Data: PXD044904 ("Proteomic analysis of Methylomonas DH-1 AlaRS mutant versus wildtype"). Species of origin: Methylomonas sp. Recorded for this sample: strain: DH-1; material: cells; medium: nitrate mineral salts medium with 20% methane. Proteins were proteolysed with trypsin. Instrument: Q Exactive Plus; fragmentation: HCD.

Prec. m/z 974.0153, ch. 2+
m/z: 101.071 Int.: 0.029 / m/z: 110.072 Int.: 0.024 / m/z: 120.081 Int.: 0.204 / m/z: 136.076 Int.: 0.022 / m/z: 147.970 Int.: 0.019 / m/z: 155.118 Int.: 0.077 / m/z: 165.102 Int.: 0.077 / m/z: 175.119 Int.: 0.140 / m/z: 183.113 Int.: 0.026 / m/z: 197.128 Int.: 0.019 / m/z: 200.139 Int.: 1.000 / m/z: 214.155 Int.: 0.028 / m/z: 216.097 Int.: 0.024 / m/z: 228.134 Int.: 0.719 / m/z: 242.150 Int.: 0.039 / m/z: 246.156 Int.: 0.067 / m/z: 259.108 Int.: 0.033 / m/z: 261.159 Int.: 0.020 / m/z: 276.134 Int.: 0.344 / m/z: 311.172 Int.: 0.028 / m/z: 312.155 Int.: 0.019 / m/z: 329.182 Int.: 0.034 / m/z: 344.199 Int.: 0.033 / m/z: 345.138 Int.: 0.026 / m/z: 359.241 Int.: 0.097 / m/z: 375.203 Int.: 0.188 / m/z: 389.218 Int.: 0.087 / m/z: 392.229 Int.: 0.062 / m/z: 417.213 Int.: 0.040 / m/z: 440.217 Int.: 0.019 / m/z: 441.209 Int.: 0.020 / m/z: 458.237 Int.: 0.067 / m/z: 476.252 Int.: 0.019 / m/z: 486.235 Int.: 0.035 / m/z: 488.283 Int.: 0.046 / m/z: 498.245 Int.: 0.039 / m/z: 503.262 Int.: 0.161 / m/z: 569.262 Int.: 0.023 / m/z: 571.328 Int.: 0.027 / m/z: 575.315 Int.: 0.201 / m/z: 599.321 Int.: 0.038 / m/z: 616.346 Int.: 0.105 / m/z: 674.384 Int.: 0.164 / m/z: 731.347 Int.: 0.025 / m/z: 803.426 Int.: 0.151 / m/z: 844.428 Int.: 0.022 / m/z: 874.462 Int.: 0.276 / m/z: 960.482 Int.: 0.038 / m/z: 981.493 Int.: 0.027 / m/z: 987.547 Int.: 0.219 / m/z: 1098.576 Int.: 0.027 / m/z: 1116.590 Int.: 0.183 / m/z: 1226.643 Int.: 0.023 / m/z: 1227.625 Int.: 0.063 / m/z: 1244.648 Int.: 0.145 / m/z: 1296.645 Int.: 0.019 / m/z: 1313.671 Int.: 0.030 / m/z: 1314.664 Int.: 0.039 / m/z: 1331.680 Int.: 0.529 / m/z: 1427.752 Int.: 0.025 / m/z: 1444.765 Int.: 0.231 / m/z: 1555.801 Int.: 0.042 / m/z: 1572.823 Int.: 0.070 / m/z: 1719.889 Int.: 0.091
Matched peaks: 175.119: y(1) +R; 246.156: y(2) +A; 359.241: y(3) +L; 488.283: y(4) +E; 575.315: y(5) +S; 674.384: y(6) +V; 803.426: y(7) +E; 874.462: y(8) +A; 987.547: y(9) +L; 1116.590: y(10) +E; 1244.648: y(11) +Q; 1331.680: y(12) +S; 1444.765: y(13) +L; 1572.823: y(14) +Q; 1719.889: y(15) +F; 228.134: b(2) +(cam)-GI; 375.203: b(3) +F; 503.262: b(4) +Q; 616.346: b(5) +L; 960.482: b(8) +SQE; 1098.576: y(10)-H2O; 1226.643: y(11)-H2O; 1227.625: y(11)-NH3; 1313.671: y(12)-H2O; 1314.664: y(12)-NH3; 1555.801: y(14)-NH3; 486.235: b(4)-NH3; 599.321: b(5)-NH3; 200.139: a(2); 214.155: internal QL-CO; 216.097: internal SQ; 242.150: internal QL; 261.159: internal IF; 276.134: internal FQ; 311.172: internal QLS-H2O; 329.182: internal QLS; 345.138: internal SQE; 389.218: internal IFQ; 476.252: internal FQLS; 101.071: imm Q; 120.081: imm F
Suggested sequence: (cam)-GIFQLSQELAEVSELAR 65%
Observed mass: 1946.016 Da